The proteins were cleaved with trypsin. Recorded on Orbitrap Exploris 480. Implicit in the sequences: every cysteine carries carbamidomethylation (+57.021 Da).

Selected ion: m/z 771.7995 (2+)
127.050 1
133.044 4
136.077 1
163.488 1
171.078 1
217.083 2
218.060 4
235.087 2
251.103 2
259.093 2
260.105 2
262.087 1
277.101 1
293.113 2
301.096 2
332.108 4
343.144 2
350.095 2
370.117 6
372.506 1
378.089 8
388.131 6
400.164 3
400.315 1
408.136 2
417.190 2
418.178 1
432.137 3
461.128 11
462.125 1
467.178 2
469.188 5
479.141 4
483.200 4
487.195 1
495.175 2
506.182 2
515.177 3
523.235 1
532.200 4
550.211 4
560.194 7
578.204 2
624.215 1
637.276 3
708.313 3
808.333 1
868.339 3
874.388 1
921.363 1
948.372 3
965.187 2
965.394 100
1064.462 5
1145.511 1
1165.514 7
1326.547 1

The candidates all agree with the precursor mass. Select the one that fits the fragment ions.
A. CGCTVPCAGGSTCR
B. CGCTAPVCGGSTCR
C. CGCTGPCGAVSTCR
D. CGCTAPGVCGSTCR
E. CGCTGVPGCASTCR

Choice A (CGCTVPCAGGSTCR).

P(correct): 99%
What each peak is:
ion	m/z
a1	133.044
b2	218.060
CT internal	262.087
a3	350.095
b3	378.089
GCTV internal	418.178
b4-H2O	461.128
b4	479.141
y9²⁺	483.200
y4	523.235
a5	550.211
b5-H2O	560.194
b5	578.204
y6	637.276
y7	708.313
y8	868.339
y9-NH3	948.372
y9	965.394
y10	1064.462
y11	1165.514